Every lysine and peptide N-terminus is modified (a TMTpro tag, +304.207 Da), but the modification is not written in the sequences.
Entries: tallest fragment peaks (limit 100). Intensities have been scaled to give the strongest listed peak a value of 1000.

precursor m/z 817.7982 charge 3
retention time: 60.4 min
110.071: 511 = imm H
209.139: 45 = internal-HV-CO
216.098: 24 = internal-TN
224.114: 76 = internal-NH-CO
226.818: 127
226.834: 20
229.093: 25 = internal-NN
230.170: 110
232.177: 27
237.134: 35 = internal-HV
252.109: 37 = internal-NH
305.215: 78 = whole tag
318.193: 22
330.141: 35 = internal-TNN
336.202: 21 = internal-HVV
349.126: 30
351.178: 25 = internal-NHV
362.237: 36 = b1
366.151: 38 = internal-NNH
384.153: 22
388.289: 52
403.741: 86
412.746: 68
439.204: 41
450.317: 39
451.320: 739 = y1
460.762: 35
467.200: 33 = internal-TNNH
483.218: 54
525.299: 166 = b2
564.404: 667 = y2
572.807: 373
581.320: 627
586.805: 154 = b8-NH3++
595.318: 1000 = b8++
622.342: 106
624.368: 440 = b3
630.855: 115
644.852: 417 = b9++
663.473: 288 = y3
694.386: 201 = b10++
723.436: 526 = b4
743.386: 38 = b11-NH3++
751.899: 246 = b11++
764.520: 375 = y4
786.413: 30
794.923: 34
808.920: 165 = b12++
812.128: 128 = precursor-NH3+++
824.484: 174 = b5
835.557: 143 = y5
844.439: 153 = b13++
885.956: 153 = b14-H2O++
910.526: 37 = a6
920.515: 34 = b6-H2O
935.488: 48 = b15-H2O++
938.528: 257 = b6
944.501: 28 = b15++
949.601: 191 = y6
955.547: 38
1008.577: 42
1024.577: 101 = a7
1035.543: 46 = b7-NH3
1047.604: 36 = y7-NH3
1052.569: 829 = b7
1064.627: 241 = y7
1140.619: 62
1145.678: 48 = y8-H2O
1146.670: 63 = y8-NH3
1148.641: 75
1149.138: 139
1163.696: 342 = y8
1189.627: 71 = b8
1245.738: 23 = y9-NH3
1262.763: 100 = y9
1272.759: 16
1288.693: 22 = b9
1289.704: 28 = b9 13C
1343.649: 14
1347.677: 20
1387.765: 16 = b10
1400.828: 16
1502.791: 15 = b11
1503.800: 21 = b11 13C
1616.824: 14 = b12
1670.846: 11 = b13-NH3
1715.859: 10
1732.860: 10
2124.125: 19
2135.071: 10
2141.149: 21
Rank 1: GYVVTNNHVVDNATVIK (99%)
Modified residues: only the fixed ones; Formula: C97[13C]14H181N25[15N]4O32; Theoretical neutral mass: 2450.3779 Da; Mass error: -2.1 ppm; Bonds covered: 16 of 16; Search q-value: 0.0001; Measured neutral mass: 2450.373 Da

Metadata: Enzymatic digestion was performed using trypsin. For these measurements the instrument was Orbitrap Fusion Lumos.